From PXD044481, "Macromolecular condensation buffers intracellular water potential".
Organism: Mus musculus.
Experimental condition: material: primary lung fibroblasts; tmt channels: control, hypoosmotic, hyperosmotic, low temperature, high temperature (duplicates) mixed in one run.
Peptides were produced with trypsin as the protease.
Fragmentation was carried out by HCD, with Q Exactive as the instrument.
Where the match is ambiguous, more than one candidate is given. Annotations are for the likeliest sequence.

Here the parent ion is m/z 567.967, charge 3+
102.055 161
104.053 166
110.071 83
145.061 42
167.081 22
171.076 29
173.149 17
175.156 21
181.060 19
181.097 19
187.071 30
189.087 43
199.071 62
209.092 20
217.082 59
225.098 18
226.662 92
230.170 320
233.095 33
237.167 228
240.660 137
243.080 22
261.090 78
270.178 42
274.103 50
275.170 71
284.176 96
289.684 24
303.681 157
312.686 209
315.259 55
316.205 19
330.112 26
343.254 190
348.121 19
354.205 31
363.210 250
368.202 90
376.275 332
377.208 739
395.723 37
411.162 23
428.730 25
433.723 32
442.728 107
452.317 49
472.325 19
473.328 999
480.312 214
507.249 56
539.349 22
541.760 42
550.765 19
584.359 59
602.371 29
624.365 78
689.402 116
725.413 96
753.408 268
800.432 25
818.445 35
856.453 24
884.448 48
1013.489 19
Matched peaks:
ion	m/z
y2	473.328
b5²⁺	377.208
y1	376.275
tag ion	230.170
b5	753.408
y2²⁺	237.167
b2	480.312
b4²⁺	312.686
b1	343.254
Imm-M	104.053
Imm-E	102.055
b4-H2O²⁺	303.681
b2²⁺	240.660
y4	689.402
b6²⁺	442.728
b3²⁺	284.176
a5	725.413
b5-H2O²⁺	368.202
Imm-H	110.071
b4	624.365
internal-EM	261.090
b3-H2O²⁺	275.170
internal-ES-H2O	199.071
y3-H2O	584.359
internal-ES	217.082
b7²⁺	507.249
a1	315.259
internal-SGE	274.103
a2	452.317
b6	884.448
internal-ES-CO	189.087
b8-H2O²⁺	541.760
internal-SG	145.061
y5	818.445
internal-EM-CO	233.095
b6-H2O²⁺	433.723
internal-GE	187.071
y3	602.371
internal-MES-H2O	330.112
y5-H2O	800.432
a6	856.453
internal-HSGE	411.162
internal-EM-H2O	243.080
a3	539.349
b8²⁺	550.765
b7	1013.489
internal-MES	348.121
internal-HS	225.098
Sequences that fit:
#1 (+229.16)-LHSGEMESEPK(+229.16) - 0.99
Molecular formula: C67[13C]8H122N16[15N]2O24S
Intensity explained: 90%
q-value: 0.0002
Protein match: Vascular cell adhesion protein 1 (Vcam1, P29533)
Position in protein: 487-497
Order not shown by the fragments: none